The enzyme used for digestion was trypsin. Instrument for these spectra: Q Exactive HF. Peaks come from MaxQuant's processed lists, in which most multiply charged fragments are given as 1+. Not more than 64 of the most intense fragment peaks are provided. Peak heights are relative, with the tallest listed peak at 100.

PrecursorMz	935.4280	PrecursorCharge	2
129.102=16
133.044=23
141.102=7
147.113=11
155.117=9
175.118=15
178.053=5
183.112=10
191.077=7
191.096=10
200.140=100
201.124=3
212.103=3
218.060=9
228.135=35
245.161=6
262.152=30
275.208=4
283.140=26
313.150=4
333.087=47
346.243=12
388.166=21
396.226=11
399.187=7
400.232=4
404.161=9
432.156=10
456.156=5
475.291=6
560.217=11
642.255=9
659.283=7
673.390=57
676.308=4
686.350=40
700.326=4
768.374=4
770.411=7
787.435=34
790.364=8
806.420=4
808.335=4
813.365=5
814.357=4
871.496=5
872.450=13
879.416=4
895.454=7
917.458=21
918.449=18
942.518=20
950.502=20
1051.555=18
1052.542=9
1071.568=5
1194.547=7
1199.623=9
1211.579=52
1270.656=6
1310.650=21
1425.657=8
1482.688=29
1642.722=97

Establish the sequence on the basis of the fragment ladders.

Taking the precursor at m/z 935.4280 with its charge of 2+, we get a neutral mass of 1868.841 Da.

Here is the y series, read from the C-terminus and starting from water plus a proton (19.018):
y1 147.113: +128.095 = K
y2 275.208: +128.095 = K
y3 346.243: +71.035 = A
y4 475.291: +129.048 = E
y6 673.390: +198.099 = a mass that would fit P + T
y7 787.435: +114.045 = N
y8 950.502: +163.067 = Y
y9 1051.555: +101.053 = T
y10 1211.579: +160.024 = C(+57.02)
y11 1310.650: +99.071 = V
y12 1425.657: +115.007 = D
y13 1482.688: +57.031 = G
y14 1642.722: +160.034 = C(+57.02)
Delta (MH+ - last y): 227.13 = a mass that would fit A + R, or L/I + N, or Q + V

From a start of one proton (1.007), the b ions read from the N-terminal end:
b2 228.135: +227.128 = a mass that would fit A + R, or L/I + N, or Q + V
b3 388.166: +160.031 = C(+57.02)
b5 560.217: +172.051 = a mass that would fit D + G
b6 659.283: +99.066 = V

From these steps alone: [227.128]C(+57.02)GDVC(+57.02)TYN[198.099]EAKK.

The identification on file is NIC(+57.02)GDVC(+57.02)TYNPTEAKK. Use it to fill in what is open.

NI accounts for the 227.128 gap (calc. 227.127).
PT accounts for the 198.099 gap (calc. 198.100).
The peptide's calculated mass is 1868.840 Da.

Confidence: high, 99%
Interpreted peaks: {"y1-H2O+": 129.102, "Imm-C(cam)": 133.044, "y1+": 147.113, "a2+": 200.140, "internal NP": 212.103, "internal C(+57.02)G": 218.060, "b2+": 228.135, "y2+": 275.208, "internal NPT": 313.150, "internal C(+57.02)GD": 333.087, "y3+": 346.243, "b3+": 388.166, "internal PTEA": 399.187, "internal C(+57.02)GDV": 432.156, "y4+": 475.291, "b5+": 560.217, "b6-NH3+": 642.255, "b6+": 659.283, "y6+": 673.390, "y7-NH3+": 770.411, "y7+": 787.435, "y14-NH3++": 813.365, "y8+": 950.502, "y9+": 1051.555, "y10-NH3+": 1194.547, "y10+": 1211.579, "y11+": 1310.650, "y12+": 1425.657, "y13+": 1482.688, "y14+": 1642.722}